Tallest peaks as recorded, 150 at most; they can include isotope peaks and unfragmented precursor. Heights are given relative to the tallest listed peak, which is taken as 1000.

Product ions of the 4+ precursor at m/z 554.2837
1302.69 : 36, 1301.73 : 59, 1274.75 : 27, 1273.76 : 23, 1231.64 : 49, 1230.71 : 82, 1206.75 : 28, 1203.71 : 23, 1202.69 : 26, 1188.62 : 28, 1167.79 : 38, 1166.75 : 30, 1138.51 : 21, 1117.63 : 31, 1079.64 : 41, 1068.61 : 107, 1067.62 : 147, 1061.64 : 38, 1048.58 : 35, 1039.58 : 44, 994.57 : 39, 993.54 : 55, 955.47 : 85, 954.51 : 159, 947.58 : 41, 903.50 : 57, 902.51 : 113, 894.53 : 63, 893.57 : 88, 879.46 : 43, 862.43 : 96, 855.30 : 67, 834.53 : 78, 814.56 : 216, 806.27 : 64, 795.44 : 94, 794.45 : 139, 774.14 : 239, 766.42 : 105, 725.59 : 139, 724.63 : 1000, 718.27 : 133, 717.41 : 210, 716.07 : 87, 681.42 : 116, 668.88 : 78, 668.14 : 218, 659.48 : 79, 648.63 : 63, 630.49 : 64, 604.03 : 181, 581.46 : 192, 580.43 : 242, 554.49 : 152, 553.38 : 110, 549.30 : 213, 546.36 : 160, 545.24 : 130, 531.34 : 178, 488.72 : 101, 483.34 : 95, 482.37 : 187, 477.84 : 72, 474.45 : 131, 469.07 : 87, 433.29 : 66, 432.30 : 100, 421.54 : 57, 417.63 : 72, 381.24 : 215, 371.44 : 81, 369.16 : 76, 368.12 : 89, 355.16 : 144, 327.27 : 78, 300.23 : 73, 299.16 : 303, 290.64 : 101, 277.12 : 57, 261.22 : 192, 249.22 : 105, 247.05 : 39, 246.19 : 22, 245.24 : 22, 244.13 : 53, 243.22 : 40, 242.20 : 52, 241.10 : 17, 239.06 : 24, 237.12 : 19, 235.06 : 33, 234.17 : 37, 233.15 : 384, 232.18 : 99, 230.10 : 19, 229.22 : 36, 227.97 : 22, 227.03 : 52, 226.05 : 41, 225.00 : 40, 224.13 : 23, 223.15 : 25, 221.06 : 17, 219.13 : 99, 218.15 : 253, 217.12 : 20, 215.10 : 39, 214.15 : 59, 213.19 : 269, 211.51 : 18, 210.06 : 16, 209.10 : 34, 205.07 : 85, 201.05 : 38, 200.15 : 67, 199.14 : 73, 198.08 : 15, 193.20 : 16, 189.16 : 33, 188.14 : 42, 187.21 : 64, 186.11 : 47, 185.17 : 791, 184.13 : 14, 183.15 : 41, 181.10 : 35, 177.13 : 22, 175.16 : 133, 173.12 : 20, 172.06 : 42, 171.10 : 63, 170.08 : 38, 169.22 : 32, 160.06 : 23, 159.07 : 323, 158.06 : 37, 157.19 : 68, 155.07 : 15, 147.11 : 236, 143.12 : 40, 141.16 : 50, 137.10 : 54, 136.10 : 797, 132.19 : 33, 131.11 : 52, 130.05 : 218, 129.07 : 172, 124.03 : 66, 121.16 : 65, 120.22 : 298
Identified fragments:
147.11 → y1
218.15 → y2
355.16 → y3
580.43 → y5
290.64 → y5(2+)
681.42 → y6
794.45 → y7
893.57 → y8
1079.64 → y9
814.56 → y14(2+)
261.22 → b2
129.07 → y1-H2O
130.05 → y1-NH3
233.15 → a2
136.10 → immonium Y
159.07 → immonium W
894.53 → y8+i
Interpretation: FLYYPAENHWVLTPQHAK
Probability correct: 99%
Also possible: none in contention
Chemical formula: C107H148N26O26; Calculated monoisotopic mass: 2213.1058 Da; Share of listed intensity explained: 25%; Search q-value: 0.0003; Source protein: Peptidase S9, prolyl oligopeptidase (MSMEG_4633, A0R158); Protein positions: 620-637; Species: Mycolicibacterium smegmatis; Observed mass: 2213.106 Da

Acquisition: The biological source of the sample is Mycolicibacterium smegmatis. The sample: material: whole cells; medium: Middlebrook 7H9; time: mid-exponential phase (OD600 0.8); genotype: wild type. The peptides result from digestion with trypsin. These spectra were measured on Orbitrap Fusion. MS2 resolution: low (0.5 m/z tolerance).